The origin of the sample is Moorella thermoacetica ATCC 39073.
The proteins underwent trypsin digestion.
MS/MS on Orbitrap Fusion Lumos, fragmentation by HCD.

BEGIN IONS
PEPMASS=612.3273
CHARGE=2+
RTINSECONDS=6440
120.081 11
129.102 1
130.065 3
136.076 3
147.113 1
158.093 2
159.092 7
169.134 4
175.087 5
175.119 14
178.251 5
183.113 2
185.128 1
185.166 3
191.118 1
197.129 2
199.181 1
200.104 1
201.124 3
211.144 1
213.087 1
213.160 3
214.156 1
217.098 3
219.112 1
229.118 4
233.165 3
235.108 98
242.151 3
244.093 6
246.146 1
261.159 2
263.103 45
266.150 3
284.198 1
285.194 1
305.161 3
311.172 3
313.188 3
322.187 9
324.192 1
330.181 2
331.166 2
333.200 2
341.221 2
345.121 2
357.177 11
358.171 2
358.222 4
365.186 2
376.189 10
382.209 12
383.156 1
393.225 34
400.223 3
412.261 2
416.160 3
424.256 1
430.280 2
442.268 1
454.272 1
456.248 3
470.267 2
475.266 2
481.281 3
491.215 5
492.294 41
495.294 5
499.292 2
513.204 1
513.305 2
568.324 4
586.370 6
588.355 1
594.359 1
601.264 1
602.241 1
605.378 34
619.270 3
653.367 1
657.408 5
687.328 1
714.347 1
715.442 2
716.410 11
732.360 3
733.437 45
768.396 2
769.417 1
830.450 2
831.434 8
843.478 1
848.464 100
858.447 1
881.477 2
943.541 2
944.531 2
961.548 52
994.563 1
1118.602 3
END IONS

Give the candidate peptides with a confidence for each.
- DFLDQLVAFR, probability 0.99

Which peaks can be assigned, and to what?
120.081  Imm-F
158.093  y1-17
175.119  y1
185.166  int. LV-28
191.118  int. AF-28
201.124  int. LD-28
213.160  int. LV
214.156  int. QL-28
219.112  int. AF
229.118  int. LD
233.165  int. FL-28
235.108  a2
242.151  int. QL
244.093  int. DQ
261.159  int. FL
263.103  b2
284.198  int. LVA
305.161  y2-17
322.187  y2
341.221  int. QLV
357.177  int. LDQ
376.189  b3
393.225  y3
456.248  int. DQLV
475.266  y4-17
481.281  y8^2
491.215  b4
492.294  y4
588.355  y5-17
601.264  b5-18
602.241  b5-17
605.378  y5
619.270  b5
714.347  b6-18
716.410  y6-17
732.360  b6
733.437  y6
830.450  y7-18
848.464  y7
943.541  y8-18
961.548  y8

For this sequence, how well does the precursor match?
Since the calculated m/z is 612.3246, the error works out to +4.4 ppm.

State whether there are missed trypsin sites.
There are none.

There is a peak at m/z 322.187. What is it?
The peak at m/z 322.187 is assigned to y2, which represents the last 2 residues (FR), charge 1+.

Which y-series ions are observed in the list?
y1, y2, y3, y4, y5, y6, y7 and y8.